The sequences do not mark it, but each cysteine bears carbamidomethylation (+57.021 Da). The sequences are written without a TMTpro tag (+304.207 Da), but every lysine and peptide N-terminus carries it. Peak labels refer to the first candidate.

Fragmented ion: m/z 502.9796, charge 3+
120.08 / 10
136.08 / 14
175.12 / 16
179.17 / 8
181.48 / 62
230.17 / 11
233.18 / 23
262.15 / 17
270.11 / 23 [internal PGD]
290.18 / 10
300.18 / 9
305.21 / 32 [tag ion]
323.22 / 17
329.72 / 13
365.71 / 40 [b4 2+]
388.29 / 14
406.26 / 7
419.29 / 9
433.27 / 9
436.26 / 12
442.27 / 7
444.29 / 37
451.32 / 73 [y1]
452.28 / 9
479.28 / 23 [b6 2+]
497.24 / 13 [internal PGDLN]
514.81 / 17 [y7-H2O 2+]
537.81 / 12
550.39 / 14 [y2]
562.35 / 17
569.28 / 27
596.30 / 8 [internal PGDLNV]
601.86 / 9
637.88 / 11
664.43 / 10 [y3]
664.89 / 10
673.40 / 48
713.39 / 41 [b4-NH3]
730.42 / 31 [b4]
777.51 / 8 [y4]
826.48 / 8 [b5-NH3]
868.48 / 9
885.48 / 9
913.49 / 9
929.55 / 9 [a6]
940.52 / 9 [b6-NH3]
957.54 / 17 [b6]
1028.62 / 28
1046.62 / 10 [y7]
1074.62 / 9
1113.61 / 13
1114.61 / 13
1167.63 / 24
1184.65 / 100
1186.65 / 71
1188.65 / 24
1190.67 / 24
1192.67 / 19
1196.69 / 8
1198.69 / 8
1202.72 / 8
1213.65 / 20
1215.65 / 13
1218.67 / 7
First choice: RPGDLNVK
Probability correct: 99%
Elemental formula: C54[13C]14H117N15[15N]4O18 | Monoisotopic mass: 1505.9175 Da | Mass error: -0.4 ppm | Backbone bonds with an ion: 5 of 7 | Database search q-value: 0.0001 | Precursor neutral mass: 1505.917 Da | Order taken from the database: P2-D4

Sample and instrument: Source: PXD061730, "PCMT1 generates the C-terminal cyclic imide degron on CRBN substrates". The study's record names Homo sapiens and Mus musculus. The sample: run type: fraction series; material: hippocampus; tmt channels: wild type and Crbn knockout mice (4 each); fraction: 14. Peptides were generated by digestion with trypsin. Measured on Orbitrap Eclipse (HCD).